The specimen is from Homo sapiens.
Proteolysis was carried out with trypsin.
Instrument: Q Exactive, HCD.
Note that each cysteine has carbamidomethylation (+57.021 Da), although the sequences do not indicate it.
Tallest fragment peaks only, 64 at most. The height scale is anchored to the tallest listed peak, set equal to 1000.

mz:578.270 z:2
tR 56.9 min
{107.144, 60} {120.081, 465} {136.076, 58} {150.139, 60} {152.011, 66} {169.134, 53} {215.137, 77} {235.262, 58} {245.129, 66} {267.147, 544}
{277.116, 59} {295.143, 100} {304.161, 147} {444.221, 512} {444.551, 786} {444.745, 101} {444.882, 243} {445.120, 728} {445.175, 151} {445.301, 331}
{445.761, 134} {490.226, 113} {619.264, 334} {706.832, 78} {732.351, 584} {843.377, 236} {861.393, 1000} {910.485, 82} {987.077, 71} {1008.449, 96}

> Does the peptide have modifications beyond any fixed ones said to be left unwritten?
No modification to report.

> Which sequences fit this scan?
FFELEADER
Assignment confidence: almost certain, 99%
Also possible: none

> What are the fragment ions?
120.081 -> imm(F), 267.147 -> a(2), 277.116 -> internal FE, 295.143 -> b(2), 304.161 -> y(2), 490.226 -> y(4), 619.264 -> y(5), 732.351 -> y(6), 843.377 -> y(7)-H2O, 861.393 -> y(7)

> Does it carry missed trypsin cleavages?
Missed cleavages: none.